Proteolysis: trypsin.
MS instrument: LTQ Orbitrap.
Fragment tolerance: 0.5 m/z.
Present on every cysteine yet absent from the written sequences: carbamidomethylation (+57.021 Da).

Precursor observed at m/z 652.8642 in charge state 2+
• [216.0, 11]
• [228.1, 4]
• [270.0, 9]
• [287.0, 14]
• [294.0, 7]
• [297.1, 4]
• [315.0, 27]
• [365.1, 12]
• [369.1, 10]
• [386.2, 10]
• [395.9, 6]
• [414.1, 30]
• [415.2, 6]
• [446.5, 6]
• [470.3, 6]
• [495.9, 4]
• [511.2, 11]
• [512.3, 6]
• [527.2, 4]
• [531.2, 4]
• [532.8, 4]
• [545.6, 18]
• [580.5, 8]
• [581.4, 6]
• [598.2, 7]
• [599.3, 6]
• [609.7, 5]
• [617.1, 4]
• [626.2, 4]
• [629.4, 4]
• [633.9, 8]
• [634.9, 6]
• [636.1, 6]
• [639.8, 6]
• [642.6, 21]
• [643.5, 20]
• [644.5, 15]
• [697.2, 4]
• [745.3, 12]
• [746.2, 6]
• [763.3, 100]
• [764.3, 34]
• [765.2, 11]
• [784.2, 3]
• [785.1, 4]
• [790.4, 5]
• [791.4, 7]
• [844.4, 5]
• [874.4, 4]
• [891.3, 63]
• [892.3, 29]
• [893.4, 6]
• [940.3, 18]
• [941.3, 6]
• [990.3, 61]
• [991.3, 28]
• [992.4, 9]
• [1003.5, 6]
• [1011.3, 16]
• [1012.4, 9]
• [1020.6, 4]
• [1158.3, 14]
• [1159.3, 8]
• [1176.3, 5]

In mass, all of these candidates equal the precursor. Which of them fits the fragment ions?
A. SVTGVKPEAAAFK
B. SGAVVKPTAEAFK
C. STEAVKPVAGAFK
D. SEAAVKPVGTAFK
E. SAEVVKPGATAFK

Final answer: B, SGAVVKPTAEAFK.

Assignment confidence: 99%
Annotation: b3 at 216.0, a4 at 287.0, y2 at 294.0, b4-H2O at 297.1, b4 at 315.0, y3 at 365.1, a5 at 386.2, b5-H2O at 395.9, b5 at 414.1, b5 isotope at 415.2, y10++ at 545.6, y7-H2O at 745.3, y7 at 763.3, y7 isotope at 764.3, y8-NH3 at 874.4, y8 at 891.3, y8 isotope at 892.3, b10 at 940.3, b10 isotope at 941.3, y9 at 990.3, y9 isotope at 991.3, b11 at 1011.3, b11 isotope at 1012.4, b12 at 1158.3, b12 isotope at 1159.3